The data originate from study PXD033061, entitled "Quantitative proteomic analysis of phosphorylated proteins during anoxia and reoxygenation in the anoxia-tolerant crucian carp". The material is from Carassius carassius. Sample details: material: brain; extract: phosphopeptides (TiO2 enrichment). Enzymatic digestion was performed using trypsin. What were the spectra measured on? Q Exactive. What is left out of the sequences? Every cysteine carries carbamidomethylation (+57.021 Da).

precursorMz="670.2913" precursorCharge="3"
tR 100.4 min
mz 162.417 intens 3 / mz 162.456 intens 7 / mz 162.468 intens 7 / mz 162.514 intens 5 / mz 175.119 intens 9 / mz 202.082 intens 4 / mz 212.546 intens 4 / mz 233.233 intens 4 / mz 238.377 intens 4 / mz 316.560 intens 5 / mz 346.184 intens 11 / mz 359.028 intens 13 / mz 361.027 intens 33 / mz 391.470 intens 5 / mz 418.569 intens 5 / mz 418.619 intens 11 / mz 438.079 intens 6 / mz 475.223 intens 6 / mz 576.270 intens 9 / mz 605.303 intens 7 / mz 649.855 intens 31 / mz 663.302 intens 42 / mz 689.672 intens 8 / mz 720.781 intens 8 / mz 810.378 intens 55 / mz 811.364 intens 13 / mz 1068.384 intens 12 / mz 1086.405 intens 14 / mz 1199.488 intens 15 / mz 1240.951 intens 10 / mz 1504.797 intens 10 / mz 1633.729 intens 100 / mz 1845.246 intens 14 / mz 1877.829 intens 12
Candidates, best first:
1. SSSNPFNDGASLFSTEGNR and a sodium ion in place of a proton (+21.982 Da), position not fixed by the fragments (weak)
Peak annotations:
m/z 1633.729: y15
m/z 810.378: y7
m/z 663.302: y6
m/z 1199.488: b12
m/z 1086.405: b11
m/z 1068.384: b11-H2O
m/z 346.184: y3
m/z 175.119: y1
m/z 576.270: y5
m/z 475.223: y4
m/z 202.082: internal SN